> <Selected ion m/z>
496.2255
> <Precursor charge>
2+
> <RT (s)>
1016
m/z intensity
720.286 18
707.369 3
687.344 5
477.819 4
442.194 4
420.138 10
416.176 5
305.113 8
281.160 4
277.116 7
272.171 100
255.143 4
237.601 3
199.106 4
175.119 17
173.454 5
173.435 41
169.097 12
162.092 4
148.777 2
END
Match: (+26)-YDDGKDPR (confidence 90%)
Modifications: an acetaldehyde adduct on the N-terminus; Explained intensity: 69%; Backbone bonds with an ion: 4 of 7; From protein: Putative pyruvate, phosphate dikinase regulatory protein (CD630_24110, Q181Z6); Residues: 134-141; Taxon: Clostridioides difficile; Residues the ladder does not order: Y1-D2, G4-D6
Fragment assignments: 272.171 [y2] | 720.286 [b6] | 175.119 [y1] | 420.138 [b3] | 305.113 [b2] | 277.116 [a2] | 416.176 [int. DDGK] | 687.344 [y6] | 162.092 [a1] | 255.143 [y2-NH3]

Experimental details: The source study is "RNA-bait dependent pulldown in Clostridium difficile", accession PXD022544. The material is from Clostridioides difficile 630. Conditions of this sample: strain: 630; material: cell lysate; extract: RNA-bait pull-down eluate (streptavidin beads). Protease for the digest: trypsin. Note that the data were acquired on Orbitrap Fusion with HCD fragmentation.